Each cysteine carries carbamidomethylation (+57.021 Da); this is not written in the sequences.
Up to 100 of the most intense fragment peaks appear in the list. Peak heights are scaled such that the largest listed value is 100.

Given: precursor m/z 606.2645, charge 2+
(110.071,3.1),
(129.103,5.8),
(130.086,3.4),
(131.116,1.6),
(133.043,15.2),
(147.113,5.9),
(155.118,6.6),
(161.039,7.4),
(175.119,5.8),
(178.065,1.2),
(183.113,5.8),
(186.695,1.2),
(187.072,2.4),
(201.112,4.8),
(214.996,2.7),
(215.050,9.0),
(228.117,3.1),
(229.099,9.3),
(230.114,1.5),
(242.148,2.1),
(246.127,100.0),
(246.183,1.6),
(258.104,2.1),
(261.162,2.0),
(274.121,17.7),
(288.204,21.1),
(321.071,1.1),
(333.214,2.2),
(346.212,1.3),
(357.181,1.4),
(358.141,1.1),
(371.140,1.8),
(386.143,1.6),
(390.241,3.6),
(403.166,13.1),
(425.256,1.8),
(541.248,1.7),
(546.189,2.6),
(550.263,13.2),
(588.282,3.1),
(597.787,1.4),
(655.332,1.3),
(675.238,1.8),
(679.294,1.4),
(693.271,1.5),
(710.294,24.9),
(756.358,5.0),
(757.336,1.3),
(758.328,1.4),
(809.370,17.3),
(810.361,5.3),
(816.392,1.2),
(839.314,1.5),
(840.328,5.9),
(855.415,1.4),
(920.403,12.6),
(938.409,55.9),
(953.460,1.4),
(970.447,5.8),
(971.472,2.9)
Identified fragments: y1-H2O (129.103), y1-NH3 (130.086), a1 (133.043), y1 (147.113), a2 (246.127), y2 (246.183), b2 (274.121), CC internal (321.071), y3 (333.214), y4 (390.241), b3 (403.166), y5 (550.263), y6-NH3 (693.271), y6 (710.294), y7 (809.370), y8-H2O (920.403), y8 (938.409)
Best candidate: CIEVCCGSVK 99%
Mods: only the fixed ones
Chemical formula: C47H82N14O17S3
Monoisotopic mass: 1210.5145 Da
Error: -0.0 ppm
Bond coverage: 8 of 9
Order not shown by the fragments: C1-I2

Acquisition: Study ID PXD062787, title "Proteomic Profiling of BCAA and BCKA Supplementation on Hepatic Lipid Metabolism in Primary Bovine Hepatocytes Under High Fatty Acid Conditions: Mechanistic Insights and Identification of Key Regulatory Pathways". The material is from Bos taurus. The sample: material: primary hepatocytes; treatment: BCAA supplementation (33% extra valine, leucine, isoleucine); medium: serum-free medium mimicking early postpartum plasma with 1 mM fatty acids; time: 72 h. Protease used: trypsin. MS used: Q Exactive.